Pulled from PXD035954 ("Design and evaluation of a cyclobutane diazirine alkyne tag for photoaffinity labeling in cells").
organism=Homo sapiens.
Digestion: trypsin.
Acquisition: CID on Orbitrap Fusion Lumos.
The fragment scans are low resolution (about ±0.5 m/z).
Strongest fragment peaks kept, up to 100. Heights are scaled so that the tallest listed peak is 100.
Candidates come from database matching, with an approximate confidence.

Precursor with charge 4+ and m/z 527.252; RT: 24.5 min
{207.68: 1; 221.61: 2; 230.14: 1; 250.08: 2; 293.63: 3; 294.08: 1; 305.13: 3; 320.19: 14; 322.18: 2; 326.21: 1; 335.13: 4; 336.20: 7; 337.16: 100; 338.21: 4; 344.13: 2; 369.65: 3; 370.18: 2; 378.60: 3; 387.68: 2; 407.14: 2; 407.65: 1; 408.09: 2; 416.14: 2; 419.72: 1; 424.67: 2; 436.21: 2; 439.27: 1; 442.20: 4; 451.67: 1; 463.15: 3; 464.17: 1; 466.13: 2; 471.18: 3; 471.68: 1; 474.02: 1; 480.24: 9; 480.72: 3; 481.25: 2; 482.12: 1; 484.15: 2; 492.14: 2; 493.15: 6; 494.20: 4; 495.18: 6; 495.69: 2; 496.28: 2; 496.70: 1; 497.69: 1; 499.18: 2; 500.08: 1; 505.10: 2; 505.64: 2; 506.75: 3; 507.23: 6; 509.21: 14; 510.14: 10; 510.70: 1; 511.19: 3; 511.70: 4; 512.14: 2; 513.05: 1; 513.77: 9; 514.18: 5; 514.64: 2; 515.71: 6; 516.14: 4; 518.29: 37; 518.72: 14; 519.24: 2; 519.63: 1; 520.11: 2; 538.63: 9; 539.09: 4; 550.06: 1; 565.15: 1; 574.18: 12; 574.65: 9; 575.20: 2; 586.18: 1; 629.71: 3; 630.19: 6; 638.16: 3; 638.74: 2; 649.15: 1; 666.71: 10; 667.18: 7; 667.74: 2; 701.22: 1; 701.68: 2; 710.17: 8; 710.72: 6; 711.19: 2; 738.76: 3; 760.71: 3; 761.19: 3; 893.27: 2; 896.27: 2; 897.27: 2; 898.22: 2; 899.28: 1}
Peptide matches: {"[TMTpro]-HGSTSGQASSSGQHGSSSR": "very high"}
Mods: a TMTpro tag on the N-terminus
Calculated mass: 2104.9807 Da
Share of listed intensity explained: 16%
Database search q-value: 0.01
Taxon: Homo sapiens
Neutral mass: 2104.979 Da
Fragment matches:
b1 442.20
b7^2 480.24
y5 493.15
y10^2 495.18
b2 499.18
y11^2 or b14^3 538.63
y12^2 574.18
y6 630.19
y14^2 666.71
y15^2 710.17
b13^2 738.76